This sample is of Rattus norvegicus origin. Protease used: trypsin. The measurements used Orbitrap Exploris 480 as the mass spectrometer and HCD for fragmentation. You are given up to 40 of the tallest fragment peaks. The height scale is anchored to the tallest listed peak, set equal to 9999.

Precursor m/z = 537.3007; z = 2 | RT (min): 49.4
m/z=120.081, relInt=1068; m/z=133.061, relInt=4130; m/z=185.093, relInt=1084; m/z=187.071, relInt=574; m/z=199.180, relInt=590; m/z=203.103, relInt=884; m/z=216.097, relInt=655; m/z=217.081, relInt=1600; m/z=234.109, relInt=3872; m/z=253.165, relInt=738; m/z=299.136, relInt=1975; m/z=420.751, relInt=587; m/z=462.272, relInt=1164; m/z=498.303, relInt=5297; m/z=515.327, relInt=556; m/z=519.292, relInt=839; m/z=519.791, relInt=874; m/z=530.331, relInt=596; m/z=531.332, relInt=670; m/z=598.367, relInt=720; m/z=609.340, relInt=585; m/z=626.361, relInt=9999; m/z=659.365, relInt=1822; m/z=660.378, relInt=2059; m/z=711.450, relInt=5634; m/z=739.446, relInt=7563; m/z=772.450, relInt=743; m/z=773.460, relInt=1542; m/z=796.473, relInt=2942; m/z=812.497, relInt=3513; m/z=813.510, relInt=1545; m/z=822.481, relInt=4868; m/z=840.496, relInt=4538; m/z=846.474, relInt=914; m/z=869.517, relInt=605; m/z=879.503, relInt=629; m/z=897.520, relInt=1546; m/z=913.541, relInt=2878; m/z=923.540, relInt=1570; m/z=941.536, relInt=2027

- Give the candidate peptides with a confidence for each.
  LRLDQLTTN
Match probability: 99%

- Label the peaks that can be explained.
  133.06 [y1], 185.09 [internal-TT-H2O], 203.10 [internal-TT], 216.10 [y2-H2O], 217.08 [y2-NH3], 234.11 [y2], 253.17 [b2-NH3], 420.75 [b7++], 462.27 [b8-H2O++], 498.30 [b4], 598.37 [a5], 609.34 [b5-NH3], 626.36 [b5], 711.45 [a6], 739.45 [b6], 812.50 [a7], 822.48 [b7-H2O], 840.50 [b7], 913.54 [a8], 941.54 [b8]